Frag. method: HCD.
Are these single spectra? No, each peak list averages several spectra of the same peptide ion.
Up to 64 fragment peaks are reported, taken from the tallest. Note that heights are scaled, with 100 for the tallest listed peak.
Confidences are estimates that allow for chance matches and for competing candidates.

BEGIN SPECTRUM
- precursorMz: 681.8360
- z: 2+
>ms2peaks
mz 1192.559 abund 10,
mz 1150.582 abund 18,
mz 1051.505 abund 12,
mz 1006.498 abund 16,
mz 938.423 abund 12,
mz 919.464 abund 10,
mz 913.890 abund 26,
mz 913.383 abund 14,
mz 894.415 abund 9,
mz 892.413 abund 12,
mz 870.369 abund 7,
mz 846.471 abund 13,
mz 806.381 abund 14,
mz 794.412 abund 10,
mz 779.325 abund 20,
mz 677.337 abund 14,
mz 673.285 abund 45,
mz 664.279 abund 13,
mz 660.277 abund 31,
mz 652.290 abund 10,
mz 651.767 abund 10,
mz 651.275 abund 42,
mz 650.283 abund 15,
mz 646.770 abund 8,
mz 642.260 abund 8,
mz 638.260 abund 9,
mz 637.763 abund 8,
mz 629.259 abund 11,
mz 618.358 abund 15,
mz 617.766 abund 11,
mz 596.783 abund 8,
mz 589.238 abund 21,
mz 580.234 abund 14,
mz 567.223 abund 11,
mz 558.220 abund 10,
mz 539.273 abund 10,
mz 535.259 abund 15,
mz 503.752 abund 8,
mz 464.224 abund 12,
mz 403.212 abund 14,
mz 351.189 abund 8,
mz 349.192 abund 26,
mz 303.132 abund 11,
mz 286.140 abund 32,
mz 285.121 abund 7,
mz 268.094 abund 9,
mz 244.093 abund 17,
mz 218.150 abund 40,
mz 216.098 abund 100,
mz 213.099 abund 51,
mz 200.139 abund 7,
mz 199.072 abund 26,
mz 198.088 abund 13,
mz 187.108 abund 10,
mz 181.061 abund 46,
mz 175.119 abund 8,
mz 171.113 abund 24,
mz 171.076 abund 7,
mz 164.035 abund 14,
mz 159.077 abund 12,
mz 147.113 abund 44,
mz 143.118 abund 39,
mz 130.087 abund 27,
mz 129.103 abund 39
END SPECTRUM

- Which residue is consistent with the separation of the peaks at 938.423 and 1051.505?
  Peak-to-peak difference 113.082; matches leucine or isoleucine (L/I), residue mass 113.084.

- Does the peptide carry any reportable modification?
  No modification to report.

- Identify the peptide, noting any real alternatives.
  - GLDASIEHDIVHG, 99%

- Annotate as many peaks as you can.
  a2: 143.118
b2: 171.113
y2: 213.099
b3: 286.140
y9++: 503.752
y10++: 539.273
y11++: 596.783
y6: 677.337
y7: 806.381
y8: 919.464
b9: 938.423
y9: 1006.498
b10: 1051.505
b11: 1150.582
y11: 1192.559

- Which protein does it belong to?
  Glutamine--fructose-6-phosphate aminotransferase [isomerizing] (glmS, P17169), residues 425 to 437.